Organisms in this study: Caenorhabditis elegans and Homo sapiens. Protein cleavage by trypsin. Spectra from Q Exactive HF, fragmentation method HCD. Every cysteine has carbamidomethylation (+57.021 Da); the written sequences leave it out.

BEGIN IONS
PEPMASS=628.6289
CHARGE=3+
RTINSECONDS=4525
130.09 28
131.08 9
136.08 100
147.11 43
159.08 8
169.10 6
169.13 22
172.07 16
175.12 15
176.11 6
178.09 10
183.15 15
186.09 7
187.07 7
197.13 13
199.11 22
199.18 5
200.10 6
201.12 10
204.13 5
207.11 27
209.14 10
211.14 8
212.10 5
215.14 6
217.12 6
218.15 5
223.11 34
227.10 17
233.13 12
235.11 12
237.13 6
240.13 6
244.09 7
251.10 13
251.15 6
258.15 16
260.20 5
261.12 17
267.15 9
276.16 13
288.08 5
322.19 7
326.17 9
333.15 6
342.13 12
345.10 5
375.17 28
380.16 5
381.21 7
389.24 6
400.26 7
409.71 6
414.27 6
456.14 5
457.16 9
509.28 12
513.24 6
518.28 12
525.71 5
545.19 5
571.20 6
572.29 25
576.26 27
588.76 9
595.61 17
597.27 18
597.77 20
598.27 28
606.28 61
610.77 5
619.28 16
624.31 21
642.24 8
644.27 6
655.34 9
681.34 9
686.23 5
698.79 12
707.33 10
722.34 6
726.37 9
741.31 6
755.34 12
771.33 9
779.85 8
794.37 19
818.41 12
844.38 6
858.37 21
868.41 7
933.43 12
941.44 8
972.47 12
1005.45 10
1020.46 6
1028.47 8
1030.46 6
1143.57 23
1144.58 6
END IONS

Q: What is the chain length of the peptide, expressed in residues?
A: Residues: 17.

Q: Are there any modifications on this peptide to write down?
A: Modifications to report: none.

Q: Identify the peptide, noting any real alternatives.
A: VPEDDGGAPIDHYEIEK
Reliability: high

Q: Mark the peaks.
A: y(1)-NH3 (130.09), imm Y (136.08), y(1) (147.11), a(2) (169.13), internal GGA (186.09), b(2) (197.13), y(2)-H2O (258.15), y(2) (276.16), internal DDG (288.08), b(3) (326.17), internal PED (342.13), internal DDGG (345.10), y(3) (389.24), y(6)²⁺ (409.71), internal PEDD (457.16), y(4) (518.28), internal PEDDGG (571.20), y(9)²⁺ (572.29), y(16)³⁺ (595.61), y(5) (681.34), y(13)²⁺ (722.34), b(8) (741.31), internal PIDHYE (755.34), y(14)-NH3²⁺ (771.33), y(14)²⁺ (779.85), y(6) (818.41), y(15)²⁺ (844.38), y(7) (933.43), y(9) (1143.57)